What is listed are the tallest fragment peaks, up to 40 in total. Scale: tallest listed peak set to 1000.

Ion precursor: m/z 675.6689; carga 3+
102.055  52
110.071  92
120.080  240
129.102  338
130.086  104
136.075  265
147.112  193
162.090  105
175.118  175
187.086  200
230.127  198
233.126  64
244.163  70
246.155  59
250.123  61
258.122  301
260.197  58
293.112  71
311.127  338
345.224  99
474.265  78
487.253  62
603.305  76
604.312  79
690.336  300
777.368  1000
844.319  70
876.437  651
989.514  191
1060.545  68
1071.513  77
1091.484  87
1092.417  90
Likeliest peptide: AWYEVTGSAAIVSSEEVAR
Confidence: firm, 99%
Also possible: none in contention
Modified residues: none; Calculated mass: 2023.9851 Da; Mass error: -0.1 ppm; Backbone bonds with an ion: 10 of 18; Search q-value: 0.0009; Protein: Flagellar protein FlgT (VC_2208, Q9KPZ9); Protein positions: 24-42; Protein's organism: Vibrio cholerae; Peptide ends: one end was not made by the enzyme; Order not shown by the fragments: A1-W2, Y3-A10
Labelled peaks: 777.368 [y7]; 876.437 [y8]; 258.122 [b2]; 690.336 [y6]; 136.075 [immonium Y]; 230.127 [a2]; 989.514 [y9]; 175.118 [y1]; 345.224 [y3]; 474.265 [y4]; 603.305 [y5]; 293.112 [internal-YE]; 246.155 [y2]; 102.055 [immonium E]

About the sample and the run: The specimen is from Vibrio cholerae O1 biovar El Tor str. N16961. Sample conditions: material: cell lysate immunoprecipitate; genotype: wild type with empty vector control; treatment: anti-FLAG pull-down; medium: LB; time: mid-log phase. The protein sample was treated with trypsin for digestion. Which instrument and fragmentation? Q Exactive Plus and HCD.